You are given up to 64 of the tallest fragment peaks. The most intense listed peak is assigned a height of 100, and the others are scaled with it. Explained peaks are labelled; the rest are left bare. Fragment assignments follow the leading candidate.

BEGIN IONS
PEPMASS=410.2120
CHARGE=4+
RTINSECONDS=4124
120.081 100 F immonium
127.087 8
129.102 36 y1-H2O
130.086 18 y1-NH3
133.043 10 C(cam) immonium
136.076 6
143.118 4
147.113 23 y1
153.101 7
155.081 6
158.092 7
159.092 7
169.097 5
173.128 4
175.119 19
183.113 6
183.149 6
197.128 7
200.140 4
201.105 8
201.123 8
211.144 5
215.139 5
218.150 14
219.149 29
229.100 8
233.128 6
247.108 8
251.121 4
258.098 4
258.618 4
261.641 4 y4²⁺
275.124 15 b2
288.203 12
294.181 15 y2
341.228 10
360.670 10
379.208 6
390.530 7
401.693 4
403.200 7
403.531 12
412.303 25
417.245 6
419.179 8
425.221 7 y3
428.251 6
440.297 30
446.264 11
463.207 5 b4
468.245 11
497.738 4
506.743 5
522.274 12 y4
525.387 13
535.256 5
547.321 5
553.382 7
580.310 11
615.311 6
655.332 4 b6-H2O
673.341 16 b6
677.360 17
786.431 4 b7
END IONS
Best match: HHSTPLIVC[+57.0215]APMFK
P(correct): 99%
Theoretical neutral mass: 1636.8218 Da; Precursor error: -1.8 ppm; Bond coverage: 8 of 13; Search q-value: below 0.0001; Protein: Translation initiation factor eIF2B subunit beta (EIF2B2, P49770); Location: 260-273; Taxon: Homo sapiens; Neutral mass: 1636.819 Da; Order taken from the database: S3-T4, P5-L6, V8-A10

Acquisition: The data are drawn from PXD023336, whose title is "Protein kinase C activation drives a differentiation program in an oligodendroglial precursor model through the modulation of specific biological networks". The sample analysed here came from Homo sapiens. Conditions of this sample: strain: MO3.13 oligodendroglial cell line; material: cells; treatment: untreated control; medium: DMEM high glucose with 10% FBS. The proteins had been digested by trypsin. The measurements used Q Exactive as the mass spectrometer and HCD for fragmentation.